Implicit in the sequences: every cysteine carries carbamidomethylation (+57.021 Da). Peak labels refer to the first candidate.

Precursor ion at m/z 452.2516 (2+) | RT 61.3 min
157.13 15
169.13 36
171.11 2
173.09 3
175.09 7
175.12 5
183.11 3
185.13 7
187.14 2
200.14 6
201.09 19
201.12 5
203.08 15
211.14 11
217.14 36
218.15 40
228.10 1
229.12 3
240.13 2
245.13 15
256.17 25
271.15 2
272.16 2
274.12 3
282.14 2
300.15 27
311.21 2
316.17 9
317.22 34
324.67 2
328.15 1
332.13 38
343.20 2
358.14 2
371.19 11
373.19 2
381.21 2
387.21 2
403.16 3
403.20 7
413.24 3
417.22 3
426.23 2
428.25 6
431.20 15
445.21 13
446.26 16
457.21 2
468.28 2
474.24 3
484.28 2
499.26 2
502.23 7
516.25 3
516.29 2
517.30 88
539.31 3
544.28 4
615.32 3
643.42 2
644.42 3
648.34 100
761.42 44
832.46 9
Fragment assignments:
218.15  y2 +AK
317.22  y3 +V
446.26  y4 +E
517.30  y5 +A
648.34  y6 +M
324.67  y6++
761.42  y7 +L
381.21  y7++
832.46  y8 +A
256.17  b3 +AAL
387.21  b4 +M
200.14  y2-H2O
201.12  y2-NH3
428.25  y4-H2O
157.13  int(AL-CO)
171.11  int(VA)
173.09  int(AE-CO)
175.09  int(MA-CO)
185.13  int(AL)
201.09  int(AE)
203.08  int(MA)
217.14  int(LM-CO)
229.12  int(EV)
245.13  int(LM)
282.14  int(AEV-H2O)
300.15  int(AEV)
316.17  int(ALM)
332.13  int(MAE)
371.19  int(AEVA)
431.20  int(MAEV)
445.21  int(LMAE)
Top hit: AALMAEVAK (very high, 99%)
PTMs: none
Elemental formula: C39H70N10O12S
Precursor error: -1.0 ppm
Matched intensity: 82%
Bonds covered: 7 of 8
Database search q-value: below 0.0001
Organism: Ruegeria pomeroyi
Residues whose order the peaks leave open: A8-K9

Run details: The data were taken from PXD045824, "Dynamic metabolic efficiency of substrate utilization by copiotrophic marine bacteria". Species in the dataset: Alteromonas macleodii and Ruegeria pomeroyi DSS-3. Experimental condition: strain: DSS-3; material: cells; medium: acetate. The digesting enzyme was trypsin. For these measurements the instrument was Orbitrap Fusion.